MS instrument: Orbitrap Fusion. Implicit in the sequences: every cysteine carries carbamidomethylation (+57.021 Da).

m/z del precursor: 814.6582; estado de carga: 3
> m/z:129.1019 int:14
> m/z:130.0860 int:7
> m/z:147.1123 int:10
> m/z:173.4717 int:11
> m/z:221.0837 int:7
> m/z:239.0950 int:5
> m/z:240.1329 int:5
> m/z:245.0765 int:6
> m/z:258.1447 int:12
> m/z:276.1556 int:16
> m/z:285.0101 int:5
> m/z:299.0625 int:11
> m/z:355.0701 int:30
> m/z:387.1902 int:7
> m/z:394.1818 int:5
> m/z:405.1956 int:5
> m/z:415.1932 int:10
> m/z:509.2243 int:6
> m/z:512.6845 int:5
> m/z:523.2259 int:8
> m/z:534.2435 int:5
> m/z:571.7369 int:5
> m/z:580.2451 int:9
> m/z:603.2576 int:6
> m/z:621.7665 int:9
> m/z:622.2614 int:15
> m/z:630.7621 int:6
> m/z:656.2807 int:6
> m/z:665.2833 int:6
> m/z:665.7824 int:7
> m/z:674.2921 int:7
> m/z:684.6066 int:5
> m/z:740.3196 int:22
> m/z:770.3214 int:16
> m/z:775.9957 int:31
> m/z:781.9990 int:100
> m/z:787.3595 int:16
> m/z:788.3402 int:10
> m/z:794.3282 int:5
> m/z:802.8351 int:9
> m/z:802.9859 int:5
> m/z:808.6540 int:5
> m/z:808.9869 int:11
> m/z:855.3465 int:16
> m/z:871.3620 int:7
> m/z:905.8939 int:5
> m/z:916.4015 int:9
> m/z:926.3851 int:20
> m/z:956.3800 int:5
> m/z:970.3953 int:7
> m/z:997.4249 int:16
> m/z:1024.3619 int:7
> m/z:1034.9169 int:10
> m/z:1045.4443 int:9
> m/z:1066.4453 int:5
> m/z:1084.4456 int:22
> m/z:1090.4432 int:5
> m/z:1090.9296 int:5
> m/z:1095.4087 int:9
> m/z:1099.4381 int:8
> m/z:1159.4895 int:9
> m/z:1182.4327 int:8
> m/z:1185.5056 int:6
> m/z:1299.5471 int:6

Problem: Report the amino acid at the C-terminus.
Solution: Lysine, written K.

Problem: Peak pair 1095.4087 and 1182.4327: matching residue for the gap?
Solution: The gap equals 87.0240 and corresponds to serine (S), which has a residue mass of 87.0320.

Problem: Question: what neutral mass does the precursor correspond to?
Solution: 2440.953 Da, where the mass equals 3 times (m/z − 1.00728).

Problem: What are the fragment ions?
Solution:
y1+ +K 147.1123
y2+ +E 276.1556
y3+ +E 405.1956
y4+ +E 534.2435
y8+ 1024.3619
y8++ 512.6845
y9+ +A 1095.4087
y10+ +S 1182.4327
b3+ +REE 415.1932
b6+ +KED 787.3595
b6++ 394.1818
b7+ +E 916.4015
b8+ +E 1045.4443
b8++ 523.2259
b9+ +N 1159.4895
b9++ 580.2451
b10++ +T 630.7621
b11++ +S 674.2921
b14++ +AAD 802.8351
b15++ +H 871.3620
y1-H2O+ 129.1019
y1-NH3+ 130.0860
y2-H2O+ 258.1447
y3-H2O+ 387.1902
y5-H3PO4+ 603.2576
y6-H3PO4+ 740.3196
y7-H3PO4+ 855.3465
y8-H3PO4+ 926.3851
y9-H3PO4+ 997.4249
y10-H3PO4+ 1084.4456
y11-H3PO4+ 1185.5056
y12-H3PO4+ 1299.5471
b6-NH3+ 770.3214
b9-NH3++ 571.7369
b10-H2O++ 621.7665
b10-NH3++ 622.2614
b11-H2O++ 665.2833
b11-NH3++ 665.7824
b14-NH3++ 794.3282
b17-H3PO4++ 970.3953
b18-H3PO4++ 1034.9169
b19-H3PO4++ 1099.4381
p-H3PO4+++ 781.9990
p-H2O+++ 808.6540
p-NH3+++ 808.9869
int(ED) 245.0765

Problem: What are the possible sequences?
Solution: REEKEDEENTSAADHS[Phospho]EEEK
Est. probability: 99%
Runners-up: -

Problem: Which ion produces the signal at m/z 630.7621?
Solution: The signal at m/z 630.7621 is annotated b10++: the first 10 residues (REEKEDEENT), charge 2+.

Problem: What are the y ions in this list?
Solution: y1, y2, y3, y4, y8, y9 and y10.

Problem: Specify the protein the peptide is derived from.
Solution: Transcription factor E2-alpha (TCF3, P15923), residues 499 to 518.

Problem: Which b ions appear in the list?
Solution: b3, b6, b7, b8, b9, b10, b11, b14 and b15.